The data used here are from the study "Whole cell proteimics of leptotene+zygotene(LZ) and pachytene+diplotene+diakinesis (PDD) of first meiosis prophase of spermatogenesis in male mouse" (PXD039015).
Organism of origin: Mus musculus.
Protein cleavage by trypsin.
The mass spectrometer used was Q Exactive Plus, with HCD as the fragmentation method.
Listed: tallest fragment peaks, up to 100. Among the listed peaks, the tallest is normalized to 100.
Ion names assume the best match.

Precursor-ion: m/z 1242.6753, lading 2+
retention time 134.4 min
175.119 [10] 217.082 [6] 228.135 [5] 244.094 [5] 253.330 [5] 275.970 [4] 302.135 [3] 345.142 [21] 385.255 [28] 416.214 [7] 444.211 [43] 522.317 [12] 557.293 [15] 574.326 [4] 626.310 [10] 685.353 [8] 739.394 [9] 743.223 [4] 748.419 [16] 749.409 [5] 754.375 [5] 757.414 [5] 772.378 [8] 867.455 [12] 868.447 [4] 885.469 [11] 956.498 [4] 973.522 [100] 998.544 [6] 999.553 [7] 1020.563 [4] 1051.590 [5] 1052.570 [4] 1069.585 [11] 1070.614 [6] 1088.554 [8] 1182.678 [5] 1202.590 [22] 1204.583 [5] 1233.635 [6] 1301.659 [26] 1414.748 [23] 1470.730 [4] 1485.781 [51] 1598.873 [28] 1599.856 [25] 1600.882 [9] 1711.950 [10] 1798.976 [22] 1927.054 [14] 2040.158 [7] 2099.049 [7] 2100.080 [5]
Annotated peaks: no ion series assigned
Candidate: unknown
Observed mass: 2483.336 Da